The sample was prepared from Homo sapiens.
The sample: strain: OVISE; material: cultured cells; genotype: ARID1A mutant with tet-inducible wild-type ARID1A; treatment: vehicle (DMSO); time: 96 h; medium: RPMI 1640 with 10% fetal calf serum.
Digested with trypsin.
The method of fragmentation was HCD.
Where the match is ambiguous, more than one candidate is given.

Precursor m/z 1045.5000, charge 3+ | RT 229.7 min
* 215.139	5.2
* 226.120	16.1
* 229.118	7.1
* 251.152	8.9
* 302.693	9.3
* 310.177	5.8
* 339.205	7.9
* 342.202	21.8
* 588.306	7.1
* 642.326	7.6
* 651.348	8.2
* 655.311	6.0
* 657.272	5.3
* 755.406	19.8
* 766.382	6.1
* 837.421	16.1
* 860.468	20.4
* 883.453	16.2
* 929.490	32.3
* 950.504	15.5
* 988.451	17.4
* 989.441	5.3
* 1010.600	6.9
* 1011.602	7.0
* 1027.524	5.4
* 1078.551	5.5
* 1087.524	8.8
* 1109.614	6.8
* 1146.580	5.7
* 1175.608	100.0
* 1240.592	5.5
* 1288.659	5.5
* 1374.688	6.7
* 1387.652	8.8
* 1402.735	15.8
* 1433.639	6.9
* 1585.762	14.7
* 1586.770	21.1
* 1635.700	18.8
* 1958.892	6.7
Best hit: HLDYLIQC[Carbamidomethyl]TNEMN[Deamidated]VNIPQLADSLFER [55%]; else HLDYLIQC[Carbamidomethyl]TNEMNVNIPQLADSLFER as its M+1 isotope [35%]
Precursor neutral mass: 3133.478 Da
Marked peaks, assuming the first: {"y3^2": 226.120, "internal-LD": 229.118, "b2": 251.152, "internal-IPQ": 339.205, "y10^2": 588.306, "b5": 642.326, "y5": 651.348, "b6": 755.406, "y6": 766.382, "y7": 837.421, "b7": 883.453, "y8": 950.504, "y9": 1078.551, "y10": 1175.608, "b10-H2O": 1240.592, "b11": 1387.652, "y12": 1402.735}